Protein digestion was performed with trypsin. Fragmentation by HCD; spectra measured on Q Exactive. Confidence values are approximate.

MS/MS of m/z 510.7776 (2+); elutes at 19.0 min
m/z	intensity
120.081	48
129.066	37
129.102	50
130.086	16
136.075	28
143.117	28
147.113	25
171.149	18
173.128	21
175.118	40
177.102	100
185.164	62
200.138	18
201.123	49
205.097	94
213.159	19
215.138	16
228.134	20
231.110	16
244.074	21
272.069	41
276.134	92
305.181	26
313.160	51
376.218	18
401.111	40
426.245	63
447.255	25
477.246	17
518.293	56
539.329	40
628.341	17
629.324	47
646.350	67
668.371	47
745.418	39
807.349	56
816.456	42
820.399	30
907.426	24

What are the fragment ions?
y1+ 147.113 | y3+ 305.181 | y4+ 376.218 | y5+ 447.255 | y6+ 518.293 | y7+ 646.350 | y8+ 745.418 | y9+ 816.456 | b2+ 205.097 | b3+ 276.134 | y1-H2O+ 129.102 | y1-NH3+ 130.086 | y7-H2O+ 628.341 | y7-NH3+ 629.324 | a2+ 177.102 | internal VQ-CO 200.138 | internal VQ 228.134 | immonium F 120.081

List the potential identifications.
GFAVQAAATGK (prob. 0.99)

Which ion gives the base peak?
The ion observed at m/z 177.102 is a2+. It represents the first 2 residues (GF), charge 1+, minus CO.

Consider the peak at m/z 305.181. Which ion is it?
That peak, m/z 305.181, is y3+: the last 3 residues (TGK), charge 1+.

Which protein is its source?
Chlorophyll a-b binding protein CP29.1, chloroplastic (LHCB4.1, Q07473), residues 255 to 265; the same sequence is also encoded elsewhere (other genes: 3).

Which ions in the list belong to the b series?
b2 and b3.